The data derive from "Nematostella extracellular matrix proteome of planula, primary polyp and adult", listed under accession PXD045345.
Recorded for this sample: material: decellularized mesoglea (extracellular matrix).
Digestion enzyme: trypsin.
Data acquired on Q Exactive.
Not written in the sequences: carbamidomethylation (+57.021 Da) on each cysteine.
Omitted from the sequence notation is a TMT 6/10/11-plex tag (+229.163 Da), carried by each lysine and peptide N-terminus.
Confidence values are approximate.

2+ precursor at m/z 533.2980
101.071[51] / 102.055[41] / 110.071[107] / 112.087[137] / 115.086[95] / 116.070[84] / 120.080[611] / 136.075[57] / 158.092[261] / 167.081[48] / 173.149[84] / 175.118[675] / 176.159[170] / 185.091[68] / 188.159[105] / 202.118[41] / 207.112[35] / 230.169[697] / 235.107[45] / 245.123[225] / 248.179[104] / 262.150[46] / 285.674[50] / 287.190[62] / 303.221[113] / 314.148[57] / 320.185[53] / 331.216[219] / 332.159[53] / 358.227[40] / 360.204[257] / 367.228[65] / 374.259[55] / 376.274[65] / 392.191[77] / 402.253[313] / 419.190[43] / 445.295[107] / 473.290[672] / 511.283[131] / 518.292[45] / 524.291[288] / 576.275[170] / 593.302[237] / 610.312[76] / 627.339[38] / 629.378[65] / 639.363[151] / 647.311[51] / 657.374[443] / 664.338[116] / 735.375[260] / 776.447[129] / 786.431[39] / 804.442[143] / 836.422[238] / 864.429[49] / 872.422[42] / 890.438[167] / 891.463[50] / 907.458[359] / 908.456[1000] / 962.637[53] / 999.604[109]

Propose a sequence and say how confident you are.
TAAPSFSR
Match confidence: firm

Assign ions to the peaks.
imm(R-NH3) at 112.087 | imm(F) at 120.080 | y1-NH3 at 158.092 | internal-PS-H2O at 167.081 | y1 at 175.118 | internal-PS at 185.091 | internal-SF-CO at 207.112 | cleaved tag at 230.169 | internal-SF at 235.107 | y2-NH3 at 245.123 | y2 at 262.150 | a1 at 303.221 | internal-PSF-H2O at 314.148 | b1 at 331.216 | internal-PSF at 332.159 | a2 at 374.259 | y3-NH3 at 392.191 | b2 at 402.253 | internal-PSFS at 419.190 | a3 at 445.295 | b3 at 473.290 | parent-H2O++ at 524.291 | y5-NH3 at 576.275 | y5 at 593.302 | a5 at 629.378 | b5-H2O at 639.363 | y6-NH3 at 647.311 | b5 at 657.374 | y6 at 664.338 | y7 at 735.375 | a6 at 776.447 | b6-H2O at 786.431 | b6 at 804.442

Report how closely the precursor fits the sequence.
The computed m/z is 533.2982; the error is therefore -0.3 ppm.

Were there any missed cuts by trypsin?
It has none.

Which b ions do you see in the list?
b1, b2, b3, b5 and b6.

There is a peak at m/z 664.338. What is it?
The m/z 664.338 peak is y6, meaning the last 6 residues (APSFSR), charge 1+.